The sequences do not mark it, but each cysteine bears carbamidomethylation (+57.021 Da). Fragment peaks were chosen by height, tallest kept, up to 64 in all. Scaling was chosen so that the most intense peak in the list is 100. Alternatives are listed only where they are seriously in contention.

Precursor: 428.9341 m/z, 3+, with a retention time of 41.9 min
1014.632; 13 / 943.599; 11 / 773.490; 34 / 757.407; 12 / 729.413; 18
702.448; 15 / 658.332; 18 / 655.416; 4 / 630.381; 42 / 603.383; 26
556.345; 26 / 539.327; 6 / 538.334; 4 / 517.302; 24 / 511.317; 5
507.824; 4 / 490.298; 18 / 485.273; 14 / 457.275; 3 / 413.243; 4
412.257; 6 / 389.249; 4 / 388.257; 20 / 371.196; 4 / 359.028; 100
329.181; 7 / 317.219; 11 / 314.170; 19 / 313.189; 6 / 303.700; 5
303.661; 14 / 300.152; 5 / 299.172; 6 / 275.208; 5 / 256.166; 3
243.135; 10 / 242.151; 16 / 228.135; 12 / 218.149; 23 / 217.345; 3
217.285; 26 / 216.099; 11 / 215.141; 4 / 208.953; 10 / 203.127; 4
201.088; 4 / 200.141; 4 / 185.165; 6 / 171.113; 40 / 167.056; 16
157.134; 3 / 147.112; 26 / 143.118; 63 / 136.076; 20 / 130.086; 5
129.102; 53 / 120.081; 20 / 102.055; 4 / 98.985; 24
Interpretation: VKTNLVIEAVAK
Assignment confidence: very high
Modifications: none
Precursor error: -0.6 ppm
Explained intensity: 32%
Bond coverage: 7 of 11
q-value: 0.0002
Protein: Trigger factor (tig, Q8CWZ6)
Location: 358-369
Observed mass: 1283.780 Da
Ions assigned: 147.11 y1, 218.15 y2, 317.22 y3, 388.26 y4, 517.30 y5, 630.38 y6, 556.35 b5, 655.42 b6, 129.10 y1-H2O, 130.09 y1-NH3, 200.14 y2-H2O, 538.33 b5-H2O, 539.33 b5-NH3, 242.15 internal AVA, 314.17 internal IEA, 329.18 internal TNL, 457.28 internal KTNL, 102.06 imm. E
Likely co-fragmented peptide: VAVAGIAVITNKK [z=3] - 171.11 b2, 275.21 y2, 389.25 y3, 490.30 y4, 603.38 y5, 702.45 y6, 773.49 y7, 943.60 y9, 1014.63 y10

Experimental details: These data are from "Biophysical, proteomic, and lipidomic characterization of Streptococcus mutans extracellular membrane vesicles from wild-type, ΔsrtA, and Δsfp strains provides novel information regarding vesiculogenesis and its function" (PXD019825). The specimen is from Streptococcus mutans serotype C. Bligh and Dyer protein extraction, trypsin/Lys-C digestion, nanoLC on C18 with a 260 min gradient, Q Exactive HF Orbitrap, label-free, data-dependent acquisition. Sample details: material: cytoplasmic membrane; medium: Terleckyj defined medium; genotype: wild type. Proteins were cut into peptides with trypsin. The measurements were made on Q Exactive HF.